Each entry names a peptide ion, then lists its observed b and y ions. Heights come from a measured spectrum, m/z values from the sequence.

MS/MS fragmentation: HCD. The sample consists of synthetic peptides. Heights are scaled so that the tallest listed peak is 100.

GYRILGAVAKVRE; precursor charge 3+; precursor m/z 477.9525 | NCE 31
#1 148.060 | 20 [y1]
#2 266.166 | 11 [y4 2+]
#3 301.685 | 29 [y5 2+]
#4 302.184 | 7 [b5 2+]
#5 304.162 | 5 [y2]
#6 330.695 | 2 [b6 2+]
#7 351.219 | 16 [y6 2+]
#8 366.214 | 7 [b7 2+]
#9 377.193 | 5 [b3]
#10 386.737 | 5 [y7 2+]
#11 403.230 | 35 [y3]
#12 415.248 | 6 [y8 2+]
#13 415.748 | 3 [b8 2+]
#14 471.790 | 2 [y9 2+]
#15 490.277 | 5 [b4]
#16 528.332 | 3 [y10 2+]
#17 531.325 | 52 [y4]
#18 602.362 | 100 [y5]
#19 603.361 | 31 [b5]
#20 606.383 | 2 [y11 2+]
#21 660.383 | 19 [b6]
#22 701.430 | 15 [y6]
#23 731.420 | 84 [b7]
#24 772.468 | 2 [y7]
#25 829.489 | 6 [y8]
#26 830.488 | 24 [b8]
#27 901.525 | 8 [b9]

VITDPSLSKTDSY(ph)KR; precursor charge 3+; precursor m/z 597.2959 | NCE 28
#1 175.119 | 3 [y1]
#2 213.160 | 21 [b2]
#3 314.207 | 2 [b3]
#4 429.234 | 1 [b4]
#5 532.742 | 2 [y8 2+]
#6 589.284 | 3 [y9 2+]
#7 632.800 | 4 [y10 2+]
#8 633.276 | 5 [y4]
#9 681.327 | 100 [y11 2+]
#10 738.840 | 11 [y12 2+]
#11 748.303 | 2 [y5]
#12 789.364 | 94 [y13 2+]
#13 845.906 | 11 [y14 2+]
#14 849.350 | 6 [y6]
#15 977.445 | 2 [y7]
#16 1064.477 | 6 [y8]

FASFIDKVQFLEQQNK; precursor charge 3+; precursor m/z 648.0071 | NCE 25
#1 147.113 | 2 [y1]
#2 219.113 | 68 [b2]
#3 261.156 | 6 [y2]
#4 306.145 | 17 [b3]
#5 380.203 | 3 [y6 2+]
#6 389.214 | 4 [y3]
#7 453.213 | 2 [b4]
#8 453.738 | 3 [y7 2+]
#9 517.273 | 9 [y4]
#10 517.767 | 2 [y8 2+]
#11 518.777 | 3 [b9 2+]
#12 566.297 | 2 [b5]
#13 567.301 | 1 [y9 2+]
#14 592.311 | 2 [b10 2+]
#15 631.349 | 6 [y10 2+]
#16 646.315 | 20 [y5]
#17 688.862 | 22 [y11 2+]
#18 745.404 | 37 [y12 2+]
#19 759.400 | 11 [y6]
#20 809.419 | 1 [b7]
#21 818.938 | 23 [y13 2+]
#22 862.454 | 100 [y14 2+]
#23 897.973 | 18 [y15 2+]
#24 906.468 | 11 [y7]
#25 908.488 | 3 [b8]
#26 1034.526 | 5 [y8]
#27 1036.546 | 3 [b9]
#28 1133.595 | 3 [y9]
#29 1183.615 | 2 [b10]
#30 1376.717 | 1 [y11]

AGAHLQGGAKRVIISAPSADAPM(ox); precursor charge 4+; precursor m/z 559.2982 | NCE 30
#1 166.053 | 17 [y1]
#2 263.106 | 100 [y2]
#3 334.143 | 4 [y3]
#4 337.162 | 4 [b4]
#5 450.246 | 4 [b5]
#6 510.967 | 4 [b16 3+]
#7 543.318 | 5 [b17 3+]
#8 572.329 | 5 [b18 3+]
#9 573.828 | 1 [b12 2+]
#10 578.305 | 3 [b6]
#11 596.008 | 2 [b19 3+]
#12 630.370 | 3 [b13 2+]
#13 634.350 | 19 [b20 3+]
#14 658.029 | 3 [b21 3+]
#15 686.912 | 6 [b14 2+]
#16 704.292 | 2 [y7]
#17 730.428 | 6 [b15 2+]
#18 765.947 | 34 [b16 2+]
#19 857.989 | 4 [b18 2+]
#20 893.508 | 1 [b19 2+]
#21 951.021 | 11 [b20 2+]

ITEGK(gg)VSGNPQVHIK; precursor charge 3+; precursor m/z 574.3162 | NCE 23
#1 147.113 | 3 [y1]
#2 215.139 | 31 [b2]
#3 260.197 | 2 [y2]
#4 361.221 | 22 [y6 2+]
#5 397.256 | 4 [y3]
#6 415.224 | 1 [b7 2+]
#7 418.243 | 3 [y7 2+]
#8 446.754 | 2 [y8 2+]
#9 490.270 | 5 [y9 2+]
#10 496.324 | 3 [y4]
#11 500.757 | 4 [b9 2+]
#12 539.804 | 6 [y10 2+]
#13 549.283 | 1 [b10 2+]
#14 613.312 | 1 [b11 2+]
#15 643.341 | 2 [b5]
#16 660.873 | 4 [y11 2+]
#17 689.383 | 35 [y12 2+]
#18 721.436 | 23 [y6]
#19 731.376 | 4 [b13 2+]
#20 742.409 | 3 [b6]
#21 753.905 | 100 [y13 2+]
#22 787.918 | 3 [b14 2+]
#23 804.429 | 78 [y14 2+]
#24 835.478 | 2 [y7]
#25 886.463 | 3 [b8]
#26 892.500 | 3 [y8]
#27 979.532 | 7 [y9]
#28 1000.506 | 7 [b9]
#29 1078.600 | 3 [y10]

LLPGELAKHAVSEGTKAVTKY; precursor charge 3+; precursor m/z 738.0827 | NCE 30
#1 182.081 | 16 [y1]
#2 227.175 | 32 [b2]
#3 310.176 | 13 [y2]
#4 411.224 | 11 [y3]
#5 434.250 | 5 [y8 2+]
#6 510.292 | 5 [y4]
#7 581.329 | 5 [y5]
#8 695.870 | 11 [y13 2+]
#9 759.917 | 5 [y14 2+]
#10 795.436 | 8 [y15 2+]
#11 851.978 | 8 [y16 2+]
#12 867.493 | 5 [y8]
#13 916.499 | 3 [y17 2+]
#14 945.010 | 11 [y18 2+]
#15 993.536 | 100 [y19 2+]
#16 1083.568 | 11 [y10]
#17 1182.636 | 5 [y11]
#18 1253.674 | 5 [y12]
#19 1390.733 | 3 [y13]

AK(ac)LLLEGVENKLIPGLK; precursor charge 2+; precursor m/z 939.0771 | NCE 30
#1 147.113 | 6 [y1]
#2 242.150 | 46 [b2]
#3 260.197 | 3 [y2]
#4 317.218 | 5 [y3]
#5 355.234 | 52 [b3]
#6 414.271 | 100 [y4]
#7 468.318 | 20 [b4]
#8 527.355 | 6 [y5]
#9 581.402 | 7 [b5]
#10 710.445 | 3 [b6]
#11 761.964 | 3 [y14 2+]
#12 767.466 | 3 [b7]
#13 818.506 | 5 [y15 2+]
#14 866.535 | 3 [b8]
#15 995.577 | 2 [b9]
#16 1011.620 | 8 [y9]
#17 1110.688 | 6 [y10]
#18 1167.710 | 21 [y11]
#19 1296.752 | 14 [y12]
#20 1350.799 | 10 [b12]
#21 1409.836 | 12 [y13]
#22 1463.883 | 17 [b13]
#23 1522.920 | 5 [y14]

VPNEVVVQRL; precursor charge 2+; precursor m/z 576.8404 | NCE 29
#1 197.128 | 7 [b2]
#2 288.203 | 3 [y2]
#3 311.171 | 3 [b3]
#4 416.262 | 8 [y3]
#5 440.214 | 19 [b4]
#6 511.293 | 7 [b9 2+]
#7 515.330 | 21 [y4]
#8 527.306 | 100 [y9 2+]
#9 539.282 | 10 [b5]
#10 614.398 | 37 [y5]
#11 638.351 | 4 [b6]
#12 713.467 | 20 [y6]
#13 842.509 | 12 [y7]
#14 956.552 | 22 [y8]
#15 1053.605 | 5 [y9]

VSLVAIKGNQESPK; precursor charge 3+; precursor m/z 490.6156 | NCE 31
#1 147.113 | 4 [y1]
#2 187.108 | 35 [b2]
#3 244.166 | 31 [y2]
#4 300.192 | 20 [b3]
#5 331.198 | 14 [y3]
#6 399.260 | 2 [b4]
#7 444.233 | 43 [y8 2+]
#8 460.240 | 3 [y4]
#9 500.775 | 27 [y9 2+]
#10 536.293 | 100 [y10 2+]
#11 585.828 | 100 [y11 2+]
#12 588.299 | 2 [y5]
#13 642.370 | 62 [y12 2+]
#14 685.886 | 96 [y13 2+]
#15 702.342 | 4 [y6]
#16 759.363 | 53 [y7]
#17 887.458 | 33 [y8]
#18 1000.542 | 10 [y9]
#19 1071.579 | 12 [y10]
#20 1170.648 | 2 [y11]

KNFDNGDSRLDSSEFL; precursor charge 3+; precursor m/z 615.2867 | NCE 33
#1 132.102 | 100 [y1]
#2 279.170 | 47 [y2]
#3 390.214 | 5 [b3]
#4 505.241 | 10 [b4]
#5 517.736 | 2 [b9 2+]
#6 574.278 | 3 [b10 2+]
#7 631.792 | 14 [b11 2+]
#8 675.308 | 6 [b12 2+]
#9 676.305 | 2 [b6]
#10 718.824 | 13 [b13 2+]
#11 783.345 | 58 [b14 2+]
#12 791.332 | 6 [b7]
#13 856.879 | 9 [b15 2+]
#14 966.489 | 1 [y8]

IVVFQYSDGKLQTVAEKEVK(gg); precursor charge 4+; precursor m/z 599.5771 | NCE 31
#1 213.160 | 67 [b2]
#2 261.156 | 17 [y1]
#3 312.228 | 19 [b3]
#4 409.224 | 6 [y6 2+]
#5 587.355 | 13 [b5]
#6 617.362 | 20 [y4]
#7 695.360 | 14 [y17 3+]
#8 722.412 | 22 [y12 2+]
#9 746.404 | 20 [y5]
#10 761.406 | 9 [y19 3+]
#11 779.925 | 28 [y13 2+]
#12 817.441 | 68 [y6]
#13 823.441 | 72 [y14 2+]
#14 904.973 | 100 [y15 2+]
#15 916.510 | 13 [y7]
#16 969.002 | 24 [y16 2+]
#17 1017.557 | 17 [y8]
#18 1042.537 | 19 [y17 2+]
#19 1145.616 | 11 [y9]
#20 1258.700 | 7 [y10]